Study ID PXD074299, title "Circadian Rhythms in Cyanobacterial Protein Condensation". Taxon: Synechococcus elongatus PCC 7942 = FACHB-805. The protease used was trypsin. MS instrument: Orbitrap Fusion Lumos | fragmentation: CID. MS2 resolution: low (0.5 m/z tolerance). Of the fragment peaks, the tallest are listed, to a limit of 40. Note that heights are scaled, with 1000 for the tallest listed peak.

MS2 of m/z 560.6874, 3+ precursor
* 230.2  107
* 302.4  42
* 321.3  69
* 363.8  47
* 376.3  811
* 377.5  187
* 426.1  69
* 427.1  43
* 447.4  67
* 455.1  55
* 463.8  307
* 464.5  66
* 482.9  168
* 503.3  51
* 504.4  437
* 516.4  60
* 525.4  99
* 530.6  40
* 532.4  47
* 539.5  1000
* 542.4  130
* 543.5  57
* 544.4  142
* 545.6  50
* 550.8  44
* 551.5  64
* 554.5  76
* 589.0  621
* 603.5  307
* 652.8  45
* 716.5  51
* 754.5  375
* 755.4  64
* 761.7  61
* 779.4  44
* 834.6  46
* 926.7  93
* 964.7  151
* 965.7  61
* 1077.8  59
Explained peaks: {"376.3": "y(1)+ +K(tmt)", "504.4": "y(2)+ +Q", "603.5": "y(3)+ +V", "302.4": "y(3)++", "716.5": "y(4)+ +I", "926.7": "y(6)+ +PL", "463.8": "y(6)++", "544.4": "b(3)+ +(tmt)-EGQ", "754.5": "b(5)+ +PL", "964.7": "b(7)+ +PL", "482.9": "b(7)++", "1077.8": "b(8)+ +I", "539.5": "b(8)++", "589.0": "b(9)++ +V", "516.4": "a(3)+", "377.5": "y(1)+ M+1", "755.4": "b(5)+ M+1", "965.7": "b(7)+ M+1"}
Candidate sequences:
- (tmt)-EGQPLPLIVQK(tmt) [firm, 99%]
PTMs: a TMT 6/10/11-plex tag on the N-terminus and a TMT 6/10/11-plex tag on K11 | Share of listed intensity explained: 78% | Cleavages seen: 6 of 10 | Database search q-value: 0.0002 | Observed mass: 1679.040 Da